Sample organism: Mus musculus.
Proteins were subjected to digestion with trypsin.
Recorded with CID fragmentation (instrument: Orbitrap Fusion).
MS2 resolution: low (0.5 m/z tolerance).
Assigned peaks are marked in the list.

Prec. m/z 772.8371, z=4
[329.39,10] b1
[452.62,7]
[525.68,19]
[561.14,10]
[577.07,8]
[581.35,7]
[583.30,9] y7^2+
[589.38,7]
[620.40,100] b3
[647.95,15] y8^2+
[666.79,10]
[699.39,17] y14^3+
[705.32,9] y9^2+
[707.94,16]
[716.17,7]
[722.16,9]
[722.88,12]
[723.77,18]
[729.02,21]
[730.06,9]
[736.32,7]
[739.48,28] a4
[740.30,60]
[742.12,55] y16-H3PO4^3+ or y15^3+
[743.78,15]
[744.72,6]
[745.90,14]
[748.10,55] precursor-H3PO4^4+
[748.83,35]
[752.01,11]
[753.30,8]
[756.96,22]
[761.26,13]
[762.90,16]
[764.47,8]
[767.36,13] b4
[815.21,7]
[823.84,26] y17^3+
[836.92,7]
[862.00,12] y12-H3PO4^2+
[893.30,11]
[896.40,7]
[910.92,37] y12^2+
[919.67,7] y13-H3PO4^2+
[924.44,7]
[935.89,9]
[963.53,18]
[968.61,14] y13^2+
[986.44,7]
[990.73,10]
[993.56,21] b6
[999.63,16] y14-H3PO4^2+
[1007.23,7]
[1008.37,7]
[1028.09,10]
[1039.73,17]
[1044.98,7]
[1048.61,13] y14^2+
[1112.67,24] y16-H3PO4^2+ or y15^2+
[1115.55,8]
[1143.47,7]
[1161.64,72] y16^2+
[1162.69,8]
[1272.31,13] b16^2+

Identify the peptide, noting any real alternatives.
[TMT6plex]-VYQFPEC[Carbamidomethyl]DS[Phospho]DEDEDFK[TMT6plex]QQDR
Assignment confidence: very strong, 99%

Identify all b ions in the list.
b1, b3, b4, b6 and b16.